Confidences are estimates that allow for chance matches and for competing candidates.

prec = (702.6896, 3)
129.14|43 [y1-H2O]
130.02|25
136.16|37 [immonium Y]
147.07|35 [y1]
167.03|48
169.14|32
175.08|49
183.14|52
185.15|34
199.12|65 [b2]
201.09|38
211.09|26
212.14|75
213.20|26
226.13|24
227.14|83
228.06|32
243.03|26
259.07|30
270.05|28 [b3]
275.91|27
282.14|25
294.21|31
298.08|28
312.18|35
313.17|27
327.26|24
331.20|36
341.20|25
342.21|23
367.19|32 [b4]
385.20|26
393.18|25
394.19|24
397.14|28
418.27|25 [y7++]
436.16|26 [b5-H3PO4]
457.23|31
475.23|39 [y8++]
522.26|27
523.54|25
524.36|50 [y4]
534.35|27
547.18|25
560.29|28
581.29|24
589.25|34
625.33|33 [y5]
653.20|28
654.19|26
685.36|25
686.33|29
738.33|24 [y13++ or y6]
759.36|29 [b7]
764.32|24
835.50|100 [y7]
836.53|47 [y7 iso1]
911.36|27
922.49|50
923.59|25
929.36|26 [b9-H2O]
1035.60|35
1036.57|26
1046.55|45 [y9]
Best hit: TPAPS(+79.97)PQTSLPNPITYLTK
Posterior probability: 0.90
Elemental formula: C92H149N22O32P; Protein: NADH dehydrogenase [ubiquinone] 1 beta subcomplex subunit 10 (Ndufb10, Q9DCS9); Position in protein: 17-35; Organism: Mus musculus; Order not fixed by the main ion series: T1-P2, S5-Q7, T8-L10, P13-I14, Y16-T18

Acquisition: Sample from Mus musculus. Spectra from Orbitrap Fusion Lumos. Expect fragment mass errors of up to 0.5 m/z.